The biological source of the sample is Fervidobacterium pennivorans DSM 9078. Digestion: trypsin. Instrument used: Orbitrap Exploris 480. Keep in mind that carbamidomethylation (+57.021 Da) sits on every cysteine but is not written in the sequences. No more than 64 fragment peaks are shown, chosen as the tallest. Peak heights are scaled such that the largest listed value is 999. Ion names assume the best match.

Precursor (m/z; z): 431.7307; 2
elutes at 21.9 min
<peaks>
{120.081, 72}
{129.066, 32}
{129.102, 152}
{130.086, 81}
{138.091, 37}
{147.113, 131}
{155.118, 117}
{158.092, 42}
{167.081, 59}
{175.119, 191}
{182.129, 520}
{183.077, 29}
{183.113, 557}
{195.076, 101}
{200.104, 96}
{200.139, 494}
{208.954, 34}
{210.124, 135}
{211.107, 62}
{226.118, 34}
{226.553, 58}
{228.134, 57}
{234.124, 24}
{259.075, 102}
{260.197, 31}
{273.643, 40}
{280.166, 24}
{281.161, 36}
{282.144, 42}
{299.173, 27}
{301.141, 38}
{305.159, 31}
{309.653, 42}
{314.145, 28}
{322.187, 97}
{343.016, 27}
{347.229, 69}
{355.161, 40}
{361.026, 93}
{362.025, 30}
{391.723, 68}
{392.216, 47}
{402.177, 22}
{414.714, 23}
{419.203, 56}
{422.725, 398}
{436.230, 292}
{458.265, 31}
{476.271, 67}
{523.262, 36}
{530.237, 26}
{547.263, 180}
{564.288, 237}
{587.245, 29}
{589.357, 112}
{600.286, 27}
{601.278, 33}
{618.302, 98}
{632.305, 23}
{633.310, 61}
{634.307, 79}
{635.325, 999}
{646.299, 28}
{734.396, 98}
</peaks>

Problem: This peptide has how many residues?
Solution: 7 residues in total.

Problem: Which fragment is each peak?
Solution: F immonium 120.081 | y1-NH3 158.092 | y1 175.119 | int AQ 200.104 | a2 200.139 | b2-H2O 210.124 | b2-NH3 211.107 | b2 228.134 | b3-H2O 281.161 | b3-NH3 282.144 | b3 299.173 | y2-NH3 305.159 | y5-NH3^2 309.653 | int AQN 314.145 | y2 322.187 | y3-NH3 419.203 | precursor-H2O^2 422.725 | y3 436.230 | b5-H2O 523.262 | y4-NH3 547.263 | y4 564.288 | y5-NH3 618.302 | y5 635.325 | y6 734.396

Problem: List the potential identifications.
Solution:
1. QVAQNFR - high

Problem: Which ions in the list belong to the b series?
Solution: b2 and b3.

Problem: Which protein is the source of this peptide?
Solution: Prepilin-type N-terminal cleavage/methylation domain-containing protein (Ferpe_0619, H9UB55), residues 39 to 45.

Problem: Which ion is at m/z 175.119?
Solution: m/z 175.119 is assigned as y1, that is, the last residue (R), charge 1+.

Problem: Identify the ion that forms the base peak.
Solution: The m/z 635.325 peak is y5, meaning the last 5 residues (AQNFR), charge 1+.